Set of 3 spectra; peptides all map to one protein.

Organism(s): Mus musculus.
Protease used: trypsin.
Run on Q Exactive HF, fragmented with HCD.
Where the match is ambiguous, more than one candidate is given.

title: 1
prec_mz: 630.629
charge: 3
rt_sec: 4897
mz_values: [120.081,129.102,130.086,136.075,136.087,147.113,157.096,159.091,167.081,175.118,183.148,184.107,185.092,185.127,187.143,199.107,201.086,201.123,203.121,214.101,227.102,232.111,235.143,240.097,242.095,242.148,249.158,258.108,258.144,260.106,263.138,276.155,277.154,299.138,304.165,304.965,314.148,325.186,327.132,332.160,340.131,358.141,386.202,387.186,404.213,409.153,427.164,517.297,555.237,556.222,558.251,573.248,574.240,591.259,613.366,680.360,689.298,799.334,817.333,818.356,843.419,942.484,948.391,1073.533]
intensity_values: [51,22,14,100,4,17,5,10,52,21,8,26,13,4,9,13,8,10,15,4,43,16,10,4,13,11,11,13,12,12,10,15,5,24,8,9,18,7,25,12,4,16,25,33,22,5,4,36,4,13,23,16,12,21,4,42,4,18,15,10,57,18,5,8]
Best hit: QMPSFPEMVYYIQEK
Confidence: 99%
Labelled peaks: 120.08 (imm F) | 129.10 (y1-H2O) | 130.09 (y1-NH3) | 136.08 (imm Y) | 147.11 (y1) | 157.10 (internal PS-CO) | 167.08 (internal PS-H2O) | 185.09 (internal PS) | 199.11 (internal PE-CO) | 227.10 (internal PE) | 232.11 (a2) | 235.14 (internal VY-CO) | 240.10 (internal QE-H2O) | 242.10 (b2-H2O) | 242.15 (internal IQ) | 249.16 (internal YI-CO) | 258.11 (internal QE) | 258.14 (y2-H2O) | 260.11 (b2) | 263.14 (internal VY) | 276.16 (y2) | 277.15 (internal YI) | 299.14 (internal YY-CO) | 314.15 (internal PSF-H2O) | 327.13 (internal YY) | 332.16 (internal PSF) | 340.13 (b3-NH3) | 358.14 (internal PEM) | 386.20 (y3-H2O) | 387.19 (y3-NH3) | 404.21 (y3) | 427.16 (b4-NH3) | 517.30 (y4) | 558.25 (internal PSFPE) | 573.25 (b5-H2O) | 591.26 (b5) | 680.36 (y5) | 689.30 (internal PSFPEM) | 843.42 (y6) | 942.48 (y7) | 948.39 (b8) | 1073.53 (y8)

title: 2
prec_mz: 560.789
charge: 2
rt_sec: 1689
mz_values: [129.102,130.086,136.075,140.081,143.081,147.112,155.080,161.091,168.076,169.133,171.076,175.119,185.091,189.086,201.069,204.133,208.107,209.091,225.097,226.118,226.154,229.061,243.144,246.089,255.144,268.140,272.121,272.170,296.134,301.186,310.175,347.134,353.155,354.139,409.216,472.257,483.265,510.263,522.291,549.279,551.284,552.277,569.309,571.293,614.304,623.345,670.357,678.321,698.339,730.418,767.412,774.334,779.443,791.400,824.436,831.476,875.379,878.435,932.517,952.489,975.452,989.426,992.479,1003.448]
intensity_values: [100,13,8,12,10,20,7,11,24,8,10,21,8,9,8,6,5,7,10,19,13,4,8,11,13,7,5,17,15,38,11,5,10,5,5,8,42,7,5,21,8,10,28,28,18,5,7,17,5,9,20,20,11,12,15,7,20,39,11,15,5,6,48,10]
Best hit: KNSLESMGVR
Confidence: 99%
Labelled peaks: 175.12 (y1) | 226.12 (b2-NH3) | 243.14 (b2) | 549.28 (y5) | 552.28 (precursor-NH3++) | 678.32 (y6) | 791.40 (y7) | 878.44 (y8) | 975.45 (y9-NH3) | 992.48 (y9)

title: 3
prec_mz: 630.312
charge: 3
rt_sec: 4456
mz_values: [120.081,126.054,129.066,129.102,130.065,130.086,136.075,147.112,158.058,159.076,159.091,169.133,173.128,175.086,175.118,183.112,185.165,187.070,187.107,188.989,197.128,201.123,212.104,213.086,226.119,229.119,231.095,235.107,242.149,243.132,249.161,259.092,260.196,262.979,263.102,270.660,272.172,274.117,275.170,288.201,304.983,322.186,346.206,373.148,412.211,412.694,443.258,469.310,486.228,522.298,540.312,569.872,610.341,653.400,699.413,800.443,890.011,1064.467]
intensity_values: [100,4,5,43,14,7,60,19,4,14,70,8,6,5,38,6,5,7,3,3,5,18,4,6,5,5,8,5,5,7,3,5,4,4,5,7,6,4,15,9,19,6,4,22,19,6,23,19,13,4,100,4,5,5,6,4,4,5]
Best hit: DAWLVTEEEYIPPAGAK
Confidence: 99%
Labelled peaks: 129.07 (internal AG) | 129.10 (y1-H2O) | 130.09 (y1-NH3) | 136.08 (imm Y) | 147.11 (y1) | 159.08 (a2) | 159.09 (imm W) | 187.07 (b2) | 201.12 (y2-NH3) | 213.09 (internal TE-H2O) | 226.12 (internal PAG) | 231.10 (internal TE) | 259.09 (internal EE) | 270.66 (y6++) | 275.17 (y3) | 346.21 (y4) | 373.15 (b3) | 443.26 (y5) | 486.23 (b4) | 540.31 (y6) | 653.40 (y7)

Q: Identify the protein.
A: Proteasome adapter and scaffold protein ECM29 (Ecpas, Q6PDI5).